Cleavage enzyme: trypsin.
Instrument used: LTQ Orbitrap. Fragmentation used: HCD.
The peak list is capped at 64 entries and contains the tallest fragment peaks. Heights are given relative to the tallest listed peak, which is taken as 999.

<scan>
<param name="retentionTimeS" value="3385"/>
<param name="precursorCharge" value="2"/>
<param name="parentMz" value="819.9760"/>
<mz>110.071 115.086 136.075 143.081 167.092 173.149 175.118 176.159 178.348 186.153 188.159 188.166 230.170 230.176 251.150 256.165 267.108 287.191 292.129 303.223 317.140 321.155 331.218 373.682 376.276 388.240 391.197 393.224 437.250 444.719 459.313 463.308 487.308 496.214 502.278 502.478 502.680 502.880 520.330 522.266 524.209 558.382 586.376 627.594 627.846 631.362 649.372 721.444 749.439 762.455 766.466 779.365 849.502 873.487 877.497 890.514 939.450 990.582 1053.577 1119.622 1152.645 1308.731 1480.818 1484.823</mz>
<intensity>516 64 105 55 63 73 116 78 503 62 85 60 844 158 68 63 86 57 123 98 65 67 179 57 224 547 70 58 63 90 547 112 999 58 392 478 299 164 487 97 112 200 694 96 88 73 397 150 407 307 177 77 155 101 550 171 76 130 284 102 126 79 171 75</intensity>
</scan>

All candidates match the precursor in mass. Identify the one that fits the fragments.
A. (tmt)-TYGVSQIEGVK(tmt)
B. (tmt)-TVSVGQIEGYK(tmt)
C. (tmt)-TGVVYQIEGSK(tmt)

Which one? C, (tmt)-TGVVYQIEGSK(tmt).

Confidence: 0.99
Labelled peaks: Imm-Y (136.075), tag ion (230.170), int GVV (256.165), int YQ (292.129), a1 (303.223), b1 (331.218), y1 (376.276), b2 (388.240), int VYQ (391.197), y6-NH3++ (437.250), a3 (459.313), y2 (463.308), b3 (487.308), y3 (520.330), a4 (558.382), b4 (586.376), y4-H2O (631.362), y4 (649.372), a5 (721.444), b5 (749.439), y5 (762.455), a6 (849.502), y6-NH3 (873.487), b6 (877.497), y6 (890.514), b7 (990.582), y7 (1053.577), b8 (1119.622), y8 (1152.645), y10 (1308.731)